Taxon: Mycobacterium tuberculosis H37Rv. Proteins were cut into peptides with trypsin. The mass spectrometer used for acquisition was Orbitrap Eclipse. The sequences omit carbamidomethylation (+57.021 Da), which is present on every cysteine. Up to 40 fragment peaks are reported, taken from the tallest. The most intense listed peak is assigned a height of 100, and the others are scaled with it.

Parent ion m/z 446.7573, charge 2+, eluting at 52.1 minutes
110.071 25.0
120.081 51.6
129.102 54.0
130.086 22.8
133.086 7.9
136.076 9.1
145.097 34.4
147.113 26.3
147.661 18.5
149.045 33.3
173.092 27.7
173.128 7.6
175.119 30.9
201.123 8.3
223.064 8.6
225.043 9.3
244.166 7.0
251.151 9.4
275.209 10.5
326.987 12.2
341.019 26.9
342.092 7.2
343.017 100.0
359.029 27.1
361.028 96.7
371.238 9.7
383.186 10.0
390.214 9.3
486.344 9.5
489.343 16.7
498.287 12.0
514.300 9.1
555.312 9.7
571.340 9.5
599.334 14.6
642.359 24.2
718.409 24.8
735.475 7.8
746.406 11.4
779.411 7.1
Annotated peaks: 147.113 = y1 +K; 498.287 = b4; 599.334 = b5 +T; 746.406 = b6 +F; 129.102 = y1-H2O; 130.086 = y1-NH3; 718.409 = y6-H2O; 571.340 = a5; 120.081 = immonium F
Sequence: RPLMTFK
Confidence: 0.95
Modifications: none
Molecular formula: C41H69N11O9S
Precursor mass error: +0.0 ppm
Explained intensity: 26%
Cleavages seen: 3 of 6
Protein's organism: Mycobacterium tuberculosis
Precursor neutral mass: 891.500 Da
Residues the ladder does not order: R1-M4